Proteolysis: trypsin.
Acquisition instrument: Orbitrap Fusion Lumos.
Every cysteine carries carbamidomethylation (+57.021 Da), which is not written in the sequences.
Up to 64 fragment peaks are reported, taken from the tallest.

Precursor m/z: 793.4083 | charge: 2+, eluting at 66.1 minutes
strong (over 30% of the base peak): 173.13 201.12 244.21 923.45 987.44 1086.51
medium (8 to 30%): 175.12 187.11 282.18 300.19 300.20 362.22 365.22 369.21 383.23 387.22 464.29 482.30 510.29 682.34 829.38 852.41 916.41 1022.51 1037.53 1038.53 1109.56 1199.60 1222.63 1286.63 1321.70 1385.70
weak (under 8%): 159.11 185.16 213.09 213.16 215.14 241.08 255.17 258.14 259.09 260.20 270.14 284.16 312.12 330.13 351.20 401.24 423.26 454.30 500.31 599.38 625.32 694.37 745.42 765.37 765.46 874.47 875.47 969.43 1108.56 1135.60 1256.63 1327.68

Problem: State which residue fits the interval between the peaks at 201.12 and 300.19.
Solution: A gap of 99.07 fits valine (V), residue mass 99.07.

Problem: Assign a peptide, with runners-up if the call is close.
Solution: TVVSLVASM(+15.99)GDSYLK
Confidence: very high, 99%

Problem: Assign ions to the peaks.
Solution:
ion	m/z
int. VS-CO	159.11
a2	173.13
int. LV-CO	185.16
int. VS	187.11
b2	201.12
int. LV	213.16
int. VAS	258.14
y2	260.20
b3-H2O	282.18
b3	300.19
b4-H2O	369.21
b4	387.22
y3	423.26
b5-H2O	482.30
b5	500.31
y4	510.29
b6	599.38
y5	625.32
y6	682.34
y7	829.38
y8-CH4SO	852.41
y8	916.41
y9-CH4SO	923.45
y9-H2O	969.43
y9	987.44
y10-CH4SO	1022.51
y10	1086.51
y11-CH4SO	1135.60
y11	1199.60
y12-CH4SO	1222.63
y12	1286.63
y13-CH4SO	1321.70
y13	1385.70
Further peaks fit a co-eluting peptide: EEAFAYETNEILR (2+, m/z 792.88): y1 175.12, b2 259.09, b3 330.13, y6 745.42, y7 874.47, y8 1037.53, y9 1108.56